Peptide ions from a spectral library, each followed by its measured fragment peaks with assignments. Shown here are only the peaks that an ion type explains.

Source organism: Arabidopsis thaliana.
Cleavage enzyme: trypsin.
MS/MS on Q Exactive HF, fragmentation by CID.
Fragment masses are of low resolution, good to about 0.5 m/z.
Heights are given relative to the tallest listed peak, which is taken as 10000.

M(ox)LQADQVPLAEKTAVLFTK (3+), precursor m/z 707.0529
<peaks>
233.1 (620) = a2,
261.1 (1141) = b2,
389.3 (1854) = b3,
460.3 (862) = b4,
557.2 (266) = b5-H2O,
659.6 (6587) = y12^2,
773.2 (3989) = y14^2,
779.4 (336) = y7,
802.4 (1345) = b7,
803.2 (244) = b7+i,
830.6 (5312) = y15^2,
866.0 (10000) = y16^2,
930.1 (7295) = y17^2
</peaks>
Chance of being right: 99%

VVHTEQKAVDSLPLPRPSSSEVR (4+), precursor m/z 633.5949
<peaks>
274.3 (526) = y2,
459.3 (837) = y8^2,
613.2 (10000) = y11^2,
654.7 (3496) = b12^2,
770.8 (950) = y14^2,
778.7 (1705) = y21^3,
820.1 (1250) = y15^2,
855.5 (249) = y16^2
</peaks>
Chance of being right: 99%

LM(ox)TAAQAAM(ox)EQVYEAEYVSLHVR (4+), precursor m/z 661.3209
<peaks>
352.3 (1975) = b7^2,
393.2 (900) = y3-H2O,
461.3 (2876) = b9^2,
504.1 (712) = b5,
524.3 (357) = y4,
623.7 (1234) = y15^3,
632.2 (2062) = b6,
639.2 (1814) = b12^2,
683.4 (4163) = y11^2,
685.5 (1532) = b7-H2O,
703.5 (1385) = b7,
712.1 (1142) = b13-H2O^2,
795.0 (1127) = y21^3,
797.1 (4019) = y13^2,
861.6 (1087) = y14^2,
935.3 (10000) = y15^2,
970.7 (2820) = y16^2,
1006.0 (507) = y17^2,
1055.7 (852) = y9-H2O
</peaks>
Chance of being right: 99%